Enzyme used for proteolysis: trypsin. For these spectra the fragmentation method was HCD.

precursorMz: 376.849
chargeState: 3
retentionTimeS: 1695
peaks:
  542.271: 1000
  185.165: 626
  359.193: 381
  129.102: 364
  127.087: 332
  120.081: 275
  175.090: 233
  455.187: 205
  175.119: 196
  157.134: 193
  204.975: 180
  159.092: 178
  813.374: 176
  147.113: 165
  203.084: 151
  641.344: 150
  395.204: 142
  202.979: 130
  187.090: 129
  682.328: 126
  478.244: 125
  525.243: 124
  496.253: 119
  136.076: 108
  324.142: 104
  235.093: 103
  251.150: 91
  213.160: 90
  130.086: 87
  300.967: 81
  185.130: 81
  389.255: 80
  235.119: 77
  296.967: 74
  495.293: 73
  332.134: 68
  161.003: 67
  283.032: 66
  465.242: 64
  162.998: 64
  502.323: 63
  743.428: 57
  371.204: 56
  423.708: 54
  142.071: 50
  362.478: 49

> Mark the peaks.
[(129.102, "y1-H2O"), (130.086, "y1-NH3"), (147.113, "y1"), (157.134, "a2"), (159.092, "imm W"), (185.130, "b2"), (359.193, "y3"), (455.187, "MWH internal"), (478.244, "y4-H2O"), (496.253, "y4"), (682.328, "y5"), (813.374, "y6")]

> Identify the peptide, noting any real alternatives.
LAMMWHPDK [0.99]